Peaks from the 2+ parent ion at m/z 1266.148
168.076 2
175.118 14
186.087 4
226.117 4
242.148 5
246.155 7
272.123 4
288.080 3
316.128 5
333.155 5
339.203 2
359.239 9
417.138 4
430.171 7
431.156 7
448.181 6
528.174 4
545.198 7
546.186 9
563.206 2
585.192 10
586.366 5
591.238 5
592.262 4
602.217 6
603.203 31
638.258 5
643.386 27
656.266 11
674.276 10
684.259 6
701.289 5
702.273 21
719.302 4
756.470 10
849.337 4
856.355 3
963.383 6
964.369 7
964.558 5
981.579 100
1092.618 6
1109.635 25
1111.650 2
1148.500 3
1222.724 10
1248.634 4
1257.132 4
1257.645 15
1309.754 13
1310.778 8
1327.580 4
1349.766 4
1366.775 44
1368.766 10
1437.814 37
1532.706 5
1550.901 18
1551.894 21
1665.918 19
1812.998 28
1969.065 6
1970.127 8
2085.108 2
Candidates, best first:
1) QGFDDGVFDLAGSLQPQLGGGILAR (firm, 99%)
Mods: none | Theoretical neutral mass: 2530.2816 Da | Species: Ruegeria pomeroyi | Measured neutral mass: 2530.281 Da
Identified fragments: 981.579 [y10], 1366.775 [y14], 1437.814 [y15], 603.203 [b6-NH3], 1812.998 [y18], 643.386 [y7], 1109.635 [y11], 702.273 [b7-NH3], 1551.894 [y16 13C], 1665.918 [y17], 1550.901 [y16], 175.118 [y1], 1309.754 [y13], 1222.724 [y12], 756.470 [y8], 359.239 [y3], 546.186 [b5-NH3], 246.155 [y2], 964.369 [b9-NH3], 431.156 [b4-NH3], 545.198 [b5-H2O], 430.171 [b4-H2O], 963.383 [b9-H2O], 1969.065 [y20], 1092.618 [y11-NH3], 448.181 [b4], 602.217 [b6-H2O], 316.128 [b3-NH3], 701.289 [b7-H2O], 964.558 [y10-NH3], 586.366 [y6], 333.155 [b3], 1532.706 [b15-H2O], 242.148 [internal LQ], 186.087 [b2], 719.302 [b7], 272.123 [internal DGV], 226.117 [internal QP], 849.337 [b8-NH3], 1257.132 [parent-H2O++], 288.080 [internal DDG], 339.203 [internal LQP], 168.076 [b2-H2O], 563.206 [b5]

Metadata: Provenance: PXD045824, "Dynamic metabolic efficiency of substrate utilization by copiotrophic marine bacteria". Species listed for the study: Alteromonas macleodii and Ruegeria pomeroyi DSS-3. Recorded for this sample: strain: DSS-3; material: cells; medium: glucose + acetate. The digestion used trypsin. MS used: Orbitrap Fusion.